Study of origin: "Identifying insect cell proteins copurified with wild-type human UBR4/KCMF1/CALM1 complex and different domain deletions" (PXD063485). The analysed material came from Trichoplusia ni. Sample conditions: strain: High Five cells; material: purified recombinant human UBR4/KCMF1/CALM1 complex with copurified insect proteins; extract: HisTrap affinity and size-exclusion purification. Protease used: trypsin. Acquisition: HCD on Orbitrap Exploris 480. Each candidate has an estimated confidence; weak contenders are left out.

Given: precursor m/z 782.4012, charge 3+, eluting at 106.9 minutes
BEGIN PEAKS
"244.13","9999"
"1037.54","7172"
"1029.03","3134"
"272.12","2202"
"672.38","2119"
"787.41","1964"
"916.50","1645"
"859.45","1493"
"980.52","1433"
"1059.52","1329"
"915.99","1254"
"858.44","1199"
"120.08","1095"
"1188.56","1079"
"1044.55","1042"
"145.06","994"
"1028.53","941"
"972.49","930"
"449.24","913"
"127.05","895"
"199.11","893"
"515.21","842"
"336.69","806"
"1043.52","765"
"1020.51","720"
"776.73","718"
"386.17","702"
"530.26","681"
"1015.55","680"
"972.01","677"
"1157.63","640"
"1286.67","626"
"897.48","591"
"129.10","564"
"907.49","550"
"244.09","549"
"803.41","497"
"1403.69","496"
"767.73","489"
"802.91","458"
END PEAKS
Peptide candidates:
- (cam)-DVNELLRFIESNADNGRTPK, weak, 55%
- D(cam)VNELLRFIESNADNGRTPK, very weak, 15%
The peaks do not settle the modification site.
Neutral mass: 2344.182 Da
Matched peaks (best match): y(6) 672.38, y(6)++ 336.69, y(7) 787.41, y(8) 858.44, y(9) 972.49, y(10) 1059.52, y(10)++ 530.26, y(11) 1188.56, y(14)++ 802.91, y(15)++ 859.45, y(16)++ 915.99, y(17)++ 980.52, y(18)++ 1037.54, b(2) 272.12, b(3) 386.17, b(4) 515.21, b(7) 897.48, b(7)++ 449.24, b(8) 1044.55, b(9) 1157.63, b(10) 1286.67, y(1)-H2O 129.10, y(16)-NH3++ 907.49, y(17)-NH3++ 972.01, y(18)-H2O++ 1028.53, y(18)-NH3++ 1029.03, a(1) 145.06, a(2) 244.13, precursor-NH3+++ 776.73, int TP 199.11, int NE 244.09, F immonium 120.08, y(14)++ M+1 803.41, y(16)++ M+1 916.50